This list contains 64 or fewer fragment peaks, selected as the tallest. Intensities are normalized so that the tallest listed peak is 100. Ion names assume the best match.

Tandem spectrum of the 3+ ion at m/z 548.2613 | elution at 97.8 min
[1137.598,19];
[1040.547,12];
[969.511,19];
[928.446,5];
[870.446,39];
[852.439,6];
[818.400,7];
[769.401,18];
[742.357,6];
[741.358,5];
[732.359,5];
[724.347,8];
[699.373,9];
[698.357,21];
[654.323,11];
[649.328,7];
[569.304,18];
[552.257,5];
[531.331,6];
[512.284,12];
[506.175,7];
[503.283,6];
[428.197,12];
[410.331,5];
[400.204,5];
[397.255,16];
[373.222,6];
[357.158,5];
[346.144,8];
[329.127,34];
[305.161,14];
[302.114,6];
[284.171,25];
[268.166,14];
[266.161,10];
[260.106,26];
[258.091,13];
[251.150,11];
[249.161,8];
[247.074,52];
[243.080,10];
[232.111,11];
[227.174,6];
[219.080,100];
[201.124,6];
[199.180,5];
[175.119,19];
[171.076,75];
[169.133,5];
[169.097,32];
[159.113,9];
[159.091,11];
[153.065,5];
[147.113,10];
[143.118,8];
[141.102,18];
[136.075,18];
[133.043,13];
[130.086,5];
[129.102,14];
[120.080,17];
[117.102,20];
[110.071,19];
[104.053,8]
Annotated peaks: 219.080 is a(2) | 247.074 is b(2) | 870.446 is y(7) | 329.127 is internal C(cam)PA | 169.097 is internal PA | 260.106 is internal VC(cam) | 284.171 is y(2) | 698.357 is y(5) | 969.511 is y(8) | 1137.598 is y(10) | 110.071 is imm. H | 769.401 is y(6) | 141.102 is internal PA-CO | 569.304 is y(10)²⁺ | 397.255 is y(3) | 268.166 is internal PAV | 129.102 is y(1)-H2O | 133.043 is imm. C(cam) | 258.091 is internal C(cam)P | 1040.547 is y(9) | 428.197 is internal VC(cam)PA | 512.284 is y(4) | 232.111 is internal VC(cam)-CO | 159.091 is imm. W | 251.150 is internal LH | 266.161 is y(2)-H2O | 147.113 is y(1) | 346.144 is b(3) | 104.053 is imm. M | 649.328 is y(11)²⁺ | 506.175 is b(4) | 852.439 is y(7)-H2O | 201.124 is internal VT | 302.114 is internal WD | 130.086 is y(1)-NH3 | 357.158 is internal VC(cam)P | 552.257 is internal WDLH
Rank 1: DMVC(cam)PAVTAWDLHK, very high, 99%
Error: -1.4 ppm | Bonds covered: 12 of 13 | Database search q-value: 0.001 | From protein: Proline iminopeptidase (DPMN_057837, A0A9D4HFD0) | Neutral mass: 1641.762 Da | Peptide ends: one end was not made by the enzyme

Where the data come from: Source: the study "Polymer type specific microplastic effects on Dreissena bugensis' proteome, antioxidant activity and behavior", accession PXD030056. Sample species: Dreissena rostriformis bugensis. Recorded for this sample: material: digestive gland. Proteins were proteolysed with trypsin. Note that the instrument was Q Exactive HF-X.